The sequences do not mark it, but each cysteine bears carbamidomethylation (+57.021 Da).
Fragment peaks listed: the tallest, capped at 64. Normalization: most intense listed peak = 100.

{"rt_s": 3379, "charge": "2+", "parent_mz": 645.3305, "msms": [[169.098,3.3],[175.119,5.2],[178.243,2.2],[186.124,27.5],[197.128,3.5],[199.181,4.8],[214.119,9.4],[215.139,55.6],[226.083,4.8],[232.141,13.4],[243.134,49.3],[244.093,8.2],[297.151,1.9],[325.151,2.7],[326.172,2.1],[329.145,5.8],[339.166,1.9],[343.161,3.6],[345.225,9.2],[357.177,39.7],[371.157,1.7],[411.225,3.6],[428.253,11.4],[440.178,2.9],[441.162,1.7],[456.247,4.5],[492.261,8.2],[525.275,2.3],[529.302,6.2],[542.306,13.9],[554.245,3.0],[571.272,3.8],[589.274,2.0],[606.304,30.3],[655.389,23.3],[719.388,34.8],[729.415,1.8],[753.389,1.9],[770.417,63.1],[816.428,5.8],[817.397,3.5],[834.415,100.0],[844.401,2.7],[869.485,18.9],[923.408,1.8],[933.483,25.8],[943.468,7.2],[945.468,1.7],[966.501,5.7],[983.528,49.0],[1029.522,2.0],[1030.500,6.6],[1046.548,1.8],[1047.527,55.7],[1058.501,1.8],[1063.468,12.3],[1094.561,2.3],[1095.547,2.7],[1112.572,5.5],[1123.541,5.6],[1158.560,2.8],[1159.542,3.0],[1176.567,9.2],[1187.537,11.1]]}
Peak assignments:
y1	175.119
internal NV-CO	186.124
internal NV	214.119
a2	215.139
internal EN-H2O	226.083
y2	232.141
b2	243.134
internal EN	244.093
internal ENV-H2O	325.151
internal NVD	329.145
b3-H2O	339.166
internal ENV	343.161
y3	345.225
b3	357.177
a4	428.253
b4	456.247
y4	492.261
y5-CH4SO	542.306
b5-NH3	554.245
b5	571.272
y5-NH3	589.274
y5	606.304
y6-CH4SO	655.389
y6	719.388
y7-CH4SO	770.417
y7	834.415
y8-CH4SO	869.485
y8	933.483
y9-CH4SO	983.528
y9-H2O	1029.522
y9-NH3	1030.500
y9	1047.527
y10-CH4SO	1112.572
y10-H2O	1158.560
y10-NH3	1159.542
y10	1176.567
Top candidate: LENVDLNM[Oxidation]LGR (0.99)
Modified residues: oxidation on M8
Calculated mass: 1288.6445 Da
Error: +1.5 ppm
Residues the ladder does not order: none

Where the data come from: The biological material was derived from Moorella thermoacetica ATCC 39073. Conditions of this sample: strain: ATCC 39073. Digestion protease: trypsin. Fragmentation: HCD; instrument: Orbitrap Fusion Lumos.